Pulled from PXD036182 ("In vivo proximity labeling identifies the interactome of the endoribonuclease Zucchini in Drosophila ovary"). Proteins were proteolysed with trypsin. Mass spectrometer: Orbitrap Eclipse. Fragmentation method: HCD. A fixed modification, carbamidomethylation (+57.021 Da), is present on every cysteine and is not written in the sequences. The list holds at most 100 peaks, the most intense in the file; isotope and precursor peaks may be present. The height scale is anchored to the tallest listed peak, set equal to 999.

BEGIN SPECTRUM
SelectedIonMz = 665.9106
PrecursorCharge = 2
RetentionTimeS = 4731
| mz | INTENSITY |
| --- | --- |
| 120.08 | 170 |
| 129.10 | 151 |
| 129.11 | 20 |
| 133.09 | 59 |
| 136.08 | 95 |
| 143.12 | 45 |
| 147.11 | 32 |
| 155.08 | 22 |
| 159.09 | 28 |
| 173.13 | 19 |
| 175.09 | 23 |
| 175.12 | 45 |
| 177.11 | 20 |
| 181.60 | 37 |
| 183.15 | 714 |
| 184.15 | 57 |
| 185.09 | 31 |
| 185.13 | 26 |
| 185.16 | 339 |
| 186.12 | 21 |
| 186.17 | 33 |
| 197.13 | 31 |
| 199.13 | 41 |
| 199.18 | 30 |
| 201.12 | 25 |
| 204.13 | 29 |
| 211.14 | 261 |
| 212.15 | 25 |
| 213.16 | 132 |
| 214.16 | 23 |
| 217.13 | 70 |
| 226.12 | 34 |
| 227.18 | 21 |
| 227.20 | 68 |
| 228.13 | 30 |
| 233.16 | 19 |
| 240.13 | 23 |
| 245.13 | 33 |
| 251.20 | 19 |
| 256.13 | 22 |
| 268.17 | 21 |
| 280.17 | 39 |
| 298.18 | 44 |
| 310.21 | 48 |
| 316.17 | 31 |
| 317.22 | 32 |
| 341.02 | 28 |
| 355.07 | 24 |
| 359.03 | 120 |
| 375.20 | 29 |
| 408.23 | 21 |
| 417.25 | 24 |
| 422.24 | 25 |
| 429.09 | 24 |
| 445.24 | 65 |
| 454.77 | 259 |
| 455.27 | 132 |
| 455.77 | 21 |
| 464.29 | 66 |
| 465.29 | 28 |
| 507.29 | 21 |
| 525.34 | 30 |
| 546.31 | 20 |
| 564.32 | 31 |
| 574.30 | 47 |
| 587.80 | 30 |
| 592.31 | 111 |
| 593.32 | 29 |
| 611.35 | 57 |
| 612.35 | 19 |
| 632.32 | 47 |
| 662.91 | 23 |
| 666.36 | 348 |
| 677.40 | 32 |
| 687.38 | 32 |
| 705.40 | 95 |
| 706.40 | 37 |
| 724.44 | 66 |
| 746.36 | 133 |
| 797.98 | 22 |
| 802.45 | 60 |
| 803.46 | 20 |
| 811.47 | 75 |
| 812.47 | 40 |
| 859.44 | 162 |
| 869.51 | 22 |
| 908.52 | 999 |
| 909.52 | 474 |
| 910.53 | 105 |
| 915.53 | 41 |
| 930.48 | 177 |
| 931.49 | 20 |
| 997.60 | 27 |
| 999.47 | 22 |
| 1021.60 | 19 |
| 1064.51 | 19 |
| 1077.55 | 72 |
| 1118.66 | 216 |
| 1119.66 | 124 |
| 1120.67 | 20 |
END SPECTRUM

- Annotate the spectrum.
  147.11 -> y1, 204.13 -> y2, 317.22 -> y3, 464.29 -> y4, 611.35 -> y5, 724.44 -> y6, 811.47 -> y7, 908.52 -> y8, 454.77 -> y8^2, 1021.60 -> y9, 1118.66 -> y10, 213.16 -> b2, 310.21 -> b3, 129.10 -> y1-H2O, 186.12 -> y2-H2O, 185.16 -> a2, 280.17 -> IPS-H2O internal, 298.18 -> IPS internal, 408.23 -> LFF internal, 445.24 -> PSLF internal, 592.31 -> PSLFF internal, 705.40 -> PSLFFI internal, 120.08 -> immonium F, 186.17 -> a2 iso1, 214.16 -> b2 iso1, 455.27 -> y8^2 iso1, 455.77 -> y8^2 iso2, 465.29 -> y4 iso1, 593.32 -> PSLFF internal iso1, 612.35 -> y5 iso1, 706.40 -> PSLFFI internal iso1, 812.47 -> y7 iso1, 909.52 -> y8 iso1, 910.53 -> y8 iso2, 1119.66 -> y10 iso1, 1120.67 -> y10 iso2

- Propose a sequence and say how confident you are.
  IVPIPSLFFIGK (prob. 99%)

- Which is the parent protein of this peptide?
  UBX domain-containing protein 4 (anon-WO0172774.24, Q9Y114), residues 75 to 86.

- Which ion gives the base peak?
  That's y8 at m/z 908.52, in other words the last 8 residues (PSLFFIGK), charge 1+.

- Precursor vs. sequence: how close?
  The error is +0.5 ppm, given a calculated m/z of 665.9103.